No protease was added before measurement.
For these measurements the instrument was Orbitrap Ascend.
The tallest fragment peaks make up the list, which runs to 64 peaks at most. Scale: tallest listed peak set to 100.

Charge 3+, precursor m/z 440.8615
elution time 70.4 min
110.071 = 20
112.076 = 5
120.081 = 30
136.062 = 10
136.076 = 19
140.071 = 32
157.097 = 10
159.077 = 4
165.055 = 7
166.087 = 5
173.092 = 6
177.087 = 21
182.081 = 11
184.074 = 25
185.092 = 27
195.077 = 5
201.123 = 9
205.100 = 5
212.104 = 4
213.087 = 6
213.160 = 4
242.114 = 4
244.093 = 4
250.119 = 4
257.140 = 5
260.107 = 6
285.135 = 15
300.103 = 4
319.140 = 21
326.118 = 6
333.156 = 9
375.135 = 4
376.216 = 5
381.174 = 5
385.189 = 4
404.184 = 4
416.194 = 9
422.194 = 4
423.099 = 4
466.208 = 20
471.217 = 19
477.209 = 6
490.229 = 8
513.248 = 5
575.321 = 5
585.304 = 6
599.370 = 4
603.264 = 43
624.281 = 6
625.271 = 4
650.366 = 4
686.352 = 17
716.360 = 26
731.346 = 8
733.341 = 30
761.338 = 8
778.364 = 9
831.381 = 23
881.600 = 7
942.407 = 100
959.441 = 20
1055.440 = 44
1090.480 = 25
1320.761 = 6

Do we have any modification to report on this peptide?
Negative.

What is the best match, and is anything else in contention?
ETMQDIHFHY
ID confidence: 99%

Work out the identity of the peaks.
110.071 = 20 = H immonium
112.076 = 5 = ?
120.081 = 30 = F immonium
136.062 = 10 = ?
136.076 = 19 = Y immonium
140.071 = 32 = ?
157.097 = 10 = ?
159.077 = 4 = ?
165.055 = 7 = ?
166.087 = 5 = ?
173.092 = 6 = ?
177.087 = 21 = ?
182.081 = 11 = y1
184.074 = 25 = ?
185.092 = 27 = ?
195.077 = 5 = ?
201.123 = 9 = ?
205.100 = 5 = ?
212.104 = 4 = ?
213.087 = 6 = b2-H2O
213.160 = 4 = ?
242.114 = 4 = ?
244.093 = 4 = QD internal
250.119 = 4 = ?
257.140 = 5 = HF-CO internal
260.107 = 6 = MQ internal
285.135 = 15 = HF internal
300.103 = 4 = ?
319.140 = 21 = y2
326.118 = 6 = ?
333.156 = 9 = ?
375.135 = 4 = MQD internal
376.216 = 5 = ?
381.174 = 5 = ?
385.189 = 4 = ?
404.184 = 4 = ?
416.194 = 9 = y6^2
422.194 = 4 = HFH internal
423.099 = 4 = ?
466.208 = 20 = y3
471.217 = 19 = y7-H2O^2
477.209 = 6 = ?
490.229 = 8 = ?
513.248 = 5 = DIHF internal
575.321 = 5 = ?
585.304 = 6 = ?
599.370 = 4 = ?
603.264 = 43 = y4
624.281 = 6 = ?
625.271 = 4 = ?
650.366 = 4 = ?
686.352 = 17 = ?
716.360 = 26 = y5
731.346 = 8 = ?
733.341 = 30 = ?
761.338 = 8 = ?
778.364 = 9 = ?
831.381 = 23 = y6
881.600 = 7 = ?
942.407 = 100 = y7-NH3
959.441 = 20 = y7
1055.440 = 44 = ?
1090.480 = 25 = y8
1320.761 = 6 = ?

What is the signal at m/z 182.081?
m/z 182.081 is y1: the last residue (Y), charge 1+.

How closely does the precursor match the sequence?
The theoretical m/z is 440.8608, which gives an error of +1.7 ppm.

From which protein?
Antiviral innate immune response effector IFIT1 (IFIT1, P09914), residues 375 to 384.

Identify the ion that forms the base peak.
The annotation at m/z 942.407 is y7-NH3, which stands for the last 7 residues (QDIHFHY), charge 1+ after loss of ammonia.